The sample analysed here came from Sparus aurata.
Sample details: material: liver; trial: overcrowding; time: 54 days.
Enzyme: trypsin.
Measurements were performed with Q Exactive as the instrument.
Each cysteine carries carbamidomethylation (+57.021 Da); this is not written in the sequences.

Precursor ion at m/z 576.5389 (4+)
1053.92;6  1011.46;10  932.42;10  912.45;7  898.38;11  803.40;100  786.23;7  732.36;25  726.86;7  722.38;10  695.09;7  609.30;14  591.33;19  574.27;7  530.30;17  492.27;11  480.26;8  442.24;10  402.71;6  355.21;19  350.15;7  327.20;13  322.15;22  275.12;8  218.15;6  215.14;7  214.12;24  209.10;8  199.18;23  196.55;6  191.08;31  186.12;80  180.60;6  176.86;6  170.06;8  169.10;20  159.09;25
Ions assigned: 186.12 = a2, 159.09 = imm W, 214.12 = b2, 591.33 = y5, 355.21 = y3, 327.20 = b3, 492.27 = y4, 932.42 = y16²⁺, 275.12 = internal HH, 209.10 = internal HA, 218.15 = y2
Potential peptides: {"NVIIWGNHSSTQYPDVHHAK": "90%"}
PTMs: none
Molecular formula: C103H151N31O30
Theoretical neutral mass: 2302.1243 Da
Mass error: +0.9 ppm
Intensity explained: 37%
Cleavages seen: 7 of 19
Protein: Malate dehydrogenase (MDH1, A0A671TE49)
Precursor neutral mass: 2302.126 Da
Residues whose order the peaks leave open: N1-V2, W5-D15, A19-K20